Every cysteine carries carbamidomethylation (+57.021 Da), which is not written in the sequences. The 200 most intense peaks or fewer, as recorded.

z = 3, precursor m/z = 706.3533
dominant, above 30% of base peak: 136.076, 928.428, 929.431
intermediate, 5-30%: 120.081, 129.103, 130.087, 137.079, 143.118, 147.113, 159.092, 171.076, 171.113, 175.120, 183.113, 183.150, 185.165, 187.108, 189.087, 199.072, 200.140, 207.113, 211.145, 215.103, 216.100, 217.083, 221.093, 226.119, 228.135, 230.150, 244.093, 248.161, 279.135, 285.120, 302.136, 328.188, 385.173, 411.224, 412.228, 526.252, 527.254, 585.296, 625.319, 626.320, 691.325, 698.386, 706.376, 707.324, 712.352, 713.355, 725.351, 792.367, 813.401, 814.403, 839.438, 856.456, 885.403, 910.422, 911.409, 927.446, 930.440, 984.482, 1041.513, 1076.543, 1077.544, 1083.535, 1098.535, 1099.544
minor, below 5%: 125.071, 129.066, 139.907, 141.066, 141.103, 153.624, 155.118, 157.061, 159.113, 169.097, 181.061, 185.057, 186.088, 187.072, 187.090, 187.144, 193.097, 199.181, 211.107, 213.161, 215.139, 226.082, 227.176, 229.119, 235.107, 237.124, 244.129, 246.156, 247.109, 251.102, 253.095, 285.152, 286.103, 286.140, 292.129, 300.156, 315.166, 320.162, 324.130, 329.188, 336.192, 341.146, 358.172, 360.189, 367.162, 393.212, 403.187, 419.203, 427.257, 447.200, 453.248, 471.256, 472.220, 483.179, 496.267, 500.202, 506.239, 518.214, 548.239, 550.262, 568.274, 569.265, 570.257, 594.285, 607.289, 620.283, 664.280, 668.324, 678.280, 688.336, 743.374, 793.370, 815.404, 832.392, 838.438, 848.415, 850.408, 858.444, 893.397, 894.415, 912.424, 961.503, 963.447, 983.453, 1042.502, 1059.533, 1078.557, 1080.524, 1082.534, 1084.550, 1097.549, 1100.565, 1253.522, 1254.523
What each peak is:
147.113  y1
248.161  y2
411.224  y3
526.252  y4
625.319  y5
712.352  y6
813.401  y7
928.428  y8
1041.513  y9
1098.535  y10
228.135  b2
471.256  b4
585.296  b5
698.386  b6
393.212  b7++
856.456  b8
1076.543  b10
129.103  y1-H2O
130.087  y1-NH3
230.150  y2-H2O
910.422  y8-H2O
911.409  y8-NH3
1080.524  y10-H2O
211.107  b2-NH3
453.248  b4-H2O
568.274  b5-NH3
838.438  b8-H2O
200.140  a2
315.166  a3
143.118  internal-GL-CO
159.113  internal-SV-CO
169.097  internal-SV-H2O
171.076  internal-TS-H2O
171.113  internal-GL
187.108  internal-SV
189.087  internal-TS
193.097  internal-YG-CO
199.072  internal-N(deam)T-H2O
207.113  internal-AY-CO
215.103  internal-VD
217.083  internal-N(deam)T
221.093  internal-YG
229.119  internal-LN(deam)
235.107  internal-AY
244.129  internal-DK
286.140  internal-GLN(deam)
292.129  internal-AYG
302.136  internal-SVD
358.172  internal-NDK
472.220  internal-NDKN
136.076  immonium Y
137.079  immonium Y M+1
412.228  y3 M+1
527.254  y4 M+1
626.320  y5 M+1
713.355  y6 M+1
814.403  y7 M+1
815.404  y7 M+2
929.431  y8 M+1
930.440  y8 M+2
1077.544  b10 M+1
1099.544  y10 M+1
Putative peptide: INDKNLSAYGLN(deam)TSVDYTK
Estimated confidence: 99%
Theoretical neutral mass: 2116.0324 Da; Matched intensity: 64%; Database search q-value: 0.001; Measured neutral mass: 2116.038 Da

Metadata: A chain-elongating enrichment culture dominated by Clostridium kluyveri was grown in batch bioreactors with ethanol as the only substrate (or with added acetate or butyrate) to test whether the catabolic stoichiometry shifts, for example to direct ethanol-to-hexanoate conversion. Whole-cell shotgun proteomics compared biomass from the inoculum with samples taken at the start of later metabolic phases of the ethanol-only batch, each injected in technical replicate. Conditions of this sample: organism: Clostridium kluyveri-dominated enrichment culture; material: cell pellet; medium: mineral medium. The proteins were cleaved with trypsin. The instrument was Q Exactive, and the fragmentation method was HCD.